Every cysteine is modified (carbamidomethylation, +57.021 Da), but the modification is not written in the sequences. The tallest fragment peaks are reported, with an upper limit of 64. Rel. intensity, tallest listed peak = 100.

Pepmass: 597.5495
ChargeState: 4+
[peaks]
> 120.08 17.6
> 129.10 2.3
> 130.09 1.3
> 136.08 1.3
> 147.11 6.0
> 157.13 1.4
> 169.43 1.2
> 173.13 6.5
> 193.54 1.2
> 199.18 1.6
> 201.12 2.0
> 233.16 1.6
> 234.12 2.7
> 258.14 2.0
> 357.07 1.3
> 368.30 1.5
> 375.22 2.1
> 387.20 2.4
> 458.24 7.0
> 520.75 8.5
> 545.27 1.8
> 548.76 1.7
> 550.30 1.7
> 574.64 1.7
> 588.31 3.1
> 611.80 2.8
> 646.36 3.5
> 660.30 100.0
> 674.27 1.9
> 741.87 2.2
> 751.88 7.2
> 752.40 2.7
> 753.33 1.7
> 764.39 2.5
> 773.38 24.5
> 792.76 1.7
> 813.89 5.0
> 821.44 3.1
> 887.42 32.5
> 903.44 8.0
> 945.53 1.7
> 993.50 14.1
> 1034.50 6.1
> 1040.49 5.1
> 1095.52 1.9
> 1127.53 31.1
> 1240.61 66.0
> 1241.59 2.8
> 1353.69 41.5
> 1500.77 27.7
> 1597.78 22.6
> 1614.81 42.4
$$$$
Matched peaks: 660.30: b6, 1240.61: y10, 1614.81: y13, 1353.69: y11, 887.42: b8, 1127.53: y9, 1500.77: y12, 773.38: b7, 1597.78: y13-NH3, 120.08: imm. F, 520.75: y8++, 903.44: y7, 458.24: b4, 173.13: int. LS-CO, 1034.50: b9, 147.11: y1, 1040.49: y8, 813.89: b14-H2O++, 611.80: y10-H2O++, 387.20: b7++, 129.10: y1-H2O, 741.87: y12-H2O++, 375.22: y3, 258.14: y2-H2O, 201.12: int. LS, 545.27: b5, 130.09: y1-NH3
Rank 1: RATESDINFLLSHCRPDVEK
Probability correct: 99%
Mods: only the fixed ones
Molecular formula: C101H163N31O34S
Theoretical neutral mass: 2386.1699 Da
Error: -0.4 ppm
Matched intensity: 88%

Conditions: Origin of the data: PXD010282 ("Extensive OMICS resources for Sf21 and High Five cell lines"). The study's record names Spodoptera frugiperda and Trichoplusia ni. Protein cleavage by trypsin. These are deconvoluted peaks, so an ion of higher charge, the precursor included, can appear at its 1+ m/z.